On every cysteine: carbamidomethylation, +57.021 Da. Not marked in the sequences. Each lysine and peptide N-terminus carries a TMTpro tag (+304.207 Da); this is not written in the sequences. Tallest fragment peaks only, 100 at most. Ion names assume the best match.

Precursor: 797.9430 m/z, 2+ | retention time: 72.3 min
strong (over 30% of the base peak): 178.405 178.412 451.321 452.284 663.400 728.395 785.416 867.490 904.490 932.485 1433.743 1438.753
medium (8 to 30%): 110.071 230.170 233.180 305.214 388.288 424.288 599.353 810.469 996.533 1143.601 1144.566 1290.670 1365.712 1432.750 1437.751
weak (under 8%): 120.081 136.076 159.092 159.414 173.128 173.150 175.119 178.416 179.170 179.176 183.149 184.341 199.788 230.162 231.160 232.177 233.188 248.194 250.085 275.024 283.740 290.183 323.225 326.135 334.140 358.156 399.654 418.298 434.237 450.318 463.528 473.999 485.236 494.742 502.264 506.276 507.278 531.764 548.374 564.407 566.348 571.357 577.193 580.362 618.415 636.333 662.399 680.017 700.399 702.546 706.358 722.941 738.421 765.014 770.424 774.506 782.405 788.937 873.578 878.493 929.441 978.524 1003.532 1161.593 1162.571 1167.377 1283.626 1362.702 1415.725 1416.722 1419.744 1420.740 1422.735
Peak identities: 451.321: y1, 566.348: y2, 663.400: y3, 810.469: y4, 867.490: y5, 996.533: y6, 1143.601: y7, 452.284: b1, 599.353: b2, 728.395: b3, 785.416: b4, 932.485: b5, 1144.566: b7, 978.524: y6-H2O, 424.288: a1, 571.357: a2, 700.399: a3, 904.490: a5, 788.937: precursor-H2O++, 334.140: int. FEG, 120.081: Imm-F, 305.214: cleaved tag
Likeliest peptide: FFEGFPDK, almost certain
Mods: only the fixed ones | Theoretical neutral mass: 1593.8688 Da | Bonds covered: 7 of 7 | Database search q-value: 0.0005 | Neutral mass: 1593.871 Da

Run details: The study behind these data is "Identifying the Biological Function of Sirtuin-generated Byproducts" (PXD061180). The sample was prepared from Homo sapiens. Conditions of this sample: strain: HCT116; material: cell lysate; extract: soluble fraction after 48-58 °C heat gradient; multiplexed treatments: water control, O-acetyl-ADP-ribose, ADP-ribose, nicotinamide, NAD, AMP (1 mM each). Proteins were subjected to digestion with trypsin. Fragmentation was carried out by HCD, with Orbitrap Fusion Lumos as the instrument.